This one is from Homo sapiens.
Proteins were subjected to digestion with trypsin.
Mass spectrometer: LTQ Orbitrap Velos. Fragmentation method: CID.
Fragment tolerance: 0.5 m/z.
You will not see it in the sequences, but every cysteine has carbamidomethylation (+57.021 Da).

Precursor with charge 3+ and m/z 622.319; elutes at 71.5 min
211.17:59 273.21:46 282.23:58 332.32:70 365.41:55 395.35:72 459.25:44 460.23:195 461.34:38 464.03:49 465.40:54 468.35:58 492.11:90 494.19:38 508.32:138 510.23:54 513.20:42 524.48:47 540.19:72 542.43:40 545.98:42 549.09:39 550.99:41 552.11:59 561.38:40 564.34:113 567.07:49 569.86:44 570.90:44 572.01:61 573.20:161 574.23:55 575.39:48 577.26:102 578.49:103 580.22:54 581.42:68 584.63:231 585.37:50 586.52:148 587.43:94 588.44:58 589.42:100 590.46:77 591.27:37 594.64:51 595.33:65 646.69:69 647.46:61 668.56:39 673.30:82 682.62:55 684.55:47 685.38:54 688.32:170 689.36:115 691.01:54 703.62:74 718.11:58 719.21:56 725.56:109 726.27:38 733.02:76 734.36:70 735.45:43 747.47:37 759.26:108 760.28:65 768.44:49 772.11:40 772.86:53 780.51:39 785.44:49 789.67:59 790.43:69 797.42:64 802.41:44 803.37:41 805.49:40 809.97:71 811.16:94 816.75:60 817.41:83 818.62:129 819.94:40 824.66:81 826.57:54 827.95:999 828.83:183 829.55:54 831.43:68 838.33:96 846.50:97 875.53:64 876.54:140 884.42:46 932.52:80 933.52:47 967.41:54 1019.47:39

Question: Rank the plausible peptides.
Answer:
1) LPPK(+8.01)SEVSSDEDIQFR(+10.01) (confidence 0.99)

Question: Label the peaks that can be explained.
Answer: [(460.23, "y3+ +QFR(+10.01)"), (573.20, "y4+ +I"), (688.32, "y5+ +D"), (817.41, "y6+ +E"), (932.52, "y7+ +D"), (1019.47, "y8+ +S"), (510.23, "y8++"), (827.95, "y14++"), (876.54, "y15++ +P"), (584.63, "y15+++"), (211.17, "b2+ +LP"), (846.50, "b8+"), (589.42, "b11++ +SDE"), (461.34, "y3+ M+1"), (574.23, "y4+ M+1")]

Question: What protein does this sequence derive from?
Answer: Trifunctional enzyme subunit alpha, mitochondrial (HADHA, P40939), residues 661 to 676.

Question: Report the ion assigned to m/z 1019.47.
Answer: That peak, m/z 1019.47, is y8+: the last 8 residues (SDEDIQFR), charge 1+.

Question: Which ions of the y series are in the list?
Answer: y3, y4, y5, y6, y7, y8, y14 and y15.

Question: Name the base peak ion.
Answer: That peak, m/z 827.95, is y14++: the last 14 residues (PKSEVSSDEDIQFR), charge 2+.